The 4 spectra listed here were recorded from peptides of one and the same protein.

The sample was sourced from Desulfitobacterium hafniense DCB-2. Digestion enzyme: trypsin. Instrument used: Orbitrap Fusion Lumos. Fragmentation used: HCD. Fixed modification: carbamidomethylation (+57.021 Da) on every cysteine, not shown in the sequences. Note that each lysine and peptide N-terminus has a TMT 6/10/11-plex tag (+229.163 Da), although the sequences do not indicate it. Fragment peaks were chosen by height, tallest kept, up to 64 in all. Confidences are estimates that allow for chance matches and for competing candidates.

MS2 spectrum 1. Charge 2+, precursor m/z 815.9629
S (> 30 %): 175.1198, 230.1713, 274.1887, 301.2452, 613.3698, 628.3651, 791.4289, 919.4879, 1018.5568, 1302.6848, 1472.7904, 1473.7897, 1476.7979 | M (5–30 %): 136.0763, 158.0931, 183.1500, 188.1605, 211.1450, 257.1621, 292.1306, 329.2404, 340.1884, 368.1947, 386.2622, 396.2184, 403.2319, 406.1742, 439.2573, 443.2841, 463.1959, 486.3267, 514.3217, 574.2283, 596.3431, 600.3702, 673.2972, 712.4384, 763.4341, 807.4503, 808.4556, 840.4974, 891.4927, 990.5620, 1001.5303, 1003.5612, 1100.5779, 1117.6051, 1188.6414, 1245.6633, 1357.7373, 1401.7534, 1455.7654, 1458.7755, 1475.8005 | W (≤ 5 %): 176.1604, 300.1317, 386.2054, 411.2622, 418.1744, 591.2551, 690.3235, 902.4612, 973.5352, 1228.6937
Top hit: VGGANYQVPIEVR
ID confidence: 0.99
Peaks accounted for: 919.4879 b7, 230.1713 whole tag, 1302.6848 y12, 274.1887 y2, 628.3651 b5, 1018.5568 b8, 175.1198 y1, 613.3698 y5, 791.4289 b6, 301.2452 a1, 340.1884 int(PIE), 329.2404 b1, 891.4927 a7, 596.3431 y5-NH3, 763.4341 a6, 183.1500 int(PI-CO), 514.3217 b4, 136.0763 Imm-Y, 443.2841 b3, 1245.6633 y11, 990.5620 a8, 1003.5612 y8, 211.1450 int(PI), 1117.6051 y9, 712.4384 y6, 386.2622 b2, 486.3267 a4, 158.0931 y1-NH3, 439.2573 int(VPIE), 807.4503 precursor-NH3²⁺, 840.4974 y7, 257.1621 y2-NH3, 1188.6414 y10, 1357.7373 b11, 1100.5779 y9-NH3, 600.3702 a5, 406.1742 int(NYQ), 292.1306 int(YQ), 403.2319 y3, 1001.5303 b8-NH3, 386.2054 y3-NH3, 1228.6937 b10, 902.4612 b7-NH3, 300.1317 int(GGAN)

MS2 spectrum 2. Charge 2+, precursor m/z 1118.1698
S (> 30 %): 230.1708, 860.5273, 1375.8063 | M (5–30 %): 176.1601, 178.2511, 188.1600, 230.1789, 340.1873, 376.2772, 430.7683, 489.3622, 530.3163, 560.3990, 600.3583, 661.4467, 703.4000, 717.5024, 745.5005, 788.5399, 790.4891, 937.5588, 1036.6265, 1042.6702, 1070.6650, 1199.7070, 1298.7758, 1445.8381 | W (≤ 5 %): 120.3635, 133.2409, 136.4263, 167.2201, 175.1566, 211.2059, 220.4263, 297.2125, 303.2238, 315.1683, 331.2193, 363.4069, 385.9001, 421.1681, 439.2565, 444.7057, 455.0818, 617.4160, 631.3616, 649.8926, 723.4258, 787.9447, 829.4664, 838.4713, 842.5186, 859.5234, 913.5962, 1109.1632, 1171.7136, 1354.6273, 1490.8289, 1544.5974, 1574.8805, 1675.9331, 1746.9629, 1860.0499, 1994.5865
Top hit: TGKDPIEVFETALK
ID confidence: 0.99
Peaks accounted for: 860.5273 b4, 230.1708 whole tag, 1375.8063 y10, 376.2772 y1, 1199.7070 b7, 489.3622 y2, 661.4467 y4, 1298.7758 b8, 937.5588 y6, 1070.6650 b6, 600.3583 b7²⁺, 560.3990 y3, 745.5005 b3, 1036.6265 y7, 1042.6702 a6, 340.1873 int(PIE), 790.4891 y5, 530.3163 int(GKD), 1445.8381 b9, 717.5024 a3, 829.4664 b11-H2O²⁺, 1490.8289 y11, 649.8926 b8²⁺, 723.4258 b9²⁺, 1109.1632 precursor-H2O²⁺, 303.2238 a1, 842.5186 b4-H2O, 1574.8805 b10, 439.2565 int(PIEV), 331.2193 b1, 1171.7136 a7, 838.4713 b11²⁺, 1746.9629 b12, 787.9447 b10²⁺, 1860.0499 b13, 1675.9331 b11, 631.3616 y9-NH3²⁺

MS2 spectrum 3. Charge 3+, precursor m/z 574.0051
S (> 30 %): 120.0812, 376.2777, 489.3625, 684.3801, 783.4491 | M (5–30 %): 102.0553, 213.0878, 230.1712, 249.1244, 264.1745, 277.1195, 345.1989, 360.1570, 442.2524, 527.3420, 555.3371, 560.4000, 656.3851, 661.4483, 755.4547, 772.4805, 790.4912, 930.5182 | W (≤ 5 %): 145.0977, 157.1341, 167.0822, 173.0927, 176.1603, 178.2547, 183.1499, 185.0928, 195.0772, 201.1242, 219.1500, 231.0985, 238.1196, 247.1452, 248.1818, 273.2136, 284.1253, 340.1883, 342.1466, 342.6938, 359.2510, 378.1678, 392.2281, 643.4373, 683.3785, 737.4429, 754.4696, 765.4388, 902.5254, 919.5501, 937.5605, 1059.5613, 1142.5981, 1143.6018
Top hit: DPIEVFETALK
ID confidence: 0.99
Peaks accounted for: 684.3801 b4, 783.4491 b5, 489.3625 y2, 376.2777 y1, 120.0812 Imm-F, 560.4000 y3, 345.1989 b1, 661.4483 y4, 555.3371 b3, 230.1712 whole tag, 656.3851 a4, 930.5182 b6, 360.1570 int(FET-H2O), 442.2524 b2, 277.1195 int(FE), 755.4547 a5, 790.4912 y5, 527.3420 a3, 213.0878 int(ET-H2O), 772.4805 y5-H2O, 249.1244 int(FE-CO), 102.0553 Imm-E, 145.0977 int(TA-CO), 219.1500 int(VF-CO), 1059.5613 b7, 173.0927 int(TA), 937.5605 y6, 247.1452 int(VF), 902.5254 a6, 919.5501 y6-H2O, 765.4388 b5-H2O, 340.1883 int(PIE), 1143.6018 b8-H2O M+1, 378.1678 int(FET), 1142.5981 b8-H2O, 643.4373 y4-H2O, 359.2510 y1-NH3, 231.0985 int(ET)

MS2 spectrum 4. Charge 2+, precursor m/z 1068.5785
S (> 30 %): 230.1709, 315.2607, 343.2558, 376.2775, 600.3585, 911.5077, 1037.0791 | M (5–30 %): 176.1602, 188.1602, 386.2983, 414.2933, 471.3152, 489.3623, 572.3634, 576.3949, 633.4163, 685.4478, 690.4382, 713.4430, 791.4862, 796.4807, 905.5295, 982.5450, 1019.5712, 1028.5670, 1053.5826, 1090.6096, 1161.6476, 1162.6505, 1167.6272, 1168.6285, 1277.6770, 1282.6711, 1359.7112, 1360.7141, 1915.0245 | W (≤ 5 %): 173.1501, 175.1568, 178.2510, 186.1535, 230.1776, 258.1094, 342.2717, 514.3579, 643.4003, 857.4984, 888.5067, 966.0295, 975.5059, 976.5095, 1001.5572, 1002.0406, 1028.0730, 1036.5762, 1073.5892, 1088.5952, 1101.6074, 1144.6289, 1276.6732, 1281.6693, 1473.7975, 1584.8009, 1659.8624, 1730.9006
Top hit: IAGELM(ox)DAANNTGGSIK
ID confidence: 0.99
Peaks accounted for: 230.1709 whole tag, 600.3585 b4, 376.2775 y1, 343.2558 b1, 911.5077 b7-CH4SO, 315.2607 a1, 690.4382 y5, 414.2933 b2, 713.4430 b5, 572.3634 a4, 1162.6505 y10 M+1, 489.3623 y2, 471.3152 b3, 1161.6476 y10, 791.4862 y6, 633.4163 y4, 1019.5712 y8, 685.4478 a5, 576.3949 y3, 982.5450 b8-CH4SO, 905.5295 y7, 1090.6096 y9, 796.4807 b6-CH4SO, 1360.7141 y12-CH4SO M+1, 1053.5826 b9-CH4SO, 1277.6770 y11 M+1, 1168.6285 b10-CH4SO M+1, 1167.6272 b10-CH4SO, 1359.7112 y12-CH4SO, 386.2983 a2, 1276.6732 y11, 258.1094 int(AGE), 1036.5762 precursor-CH4SO²⁺, 976.5095 b7 M+1, 975.5059 b7, 1144.6289 y10-NH3, 1281.6693 b11-CH4SO, 888.5067 y7-NH3, 1001.5572 y8-H2O, 1073.5892 y9-NH3

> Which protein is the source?
Small ribosomal subunit protein uS7 (rpsG, B8G1W2).

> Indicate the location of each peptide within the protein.
TGKDPIEVFETALK (54-67), DPIEVFETALK (57-67), VGGANYQVPIEVR (80-92), IAGELMDAANNTGGSIK (120-136).

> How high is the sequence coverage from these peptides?
Residue count: 44 covered of 156 total (28%).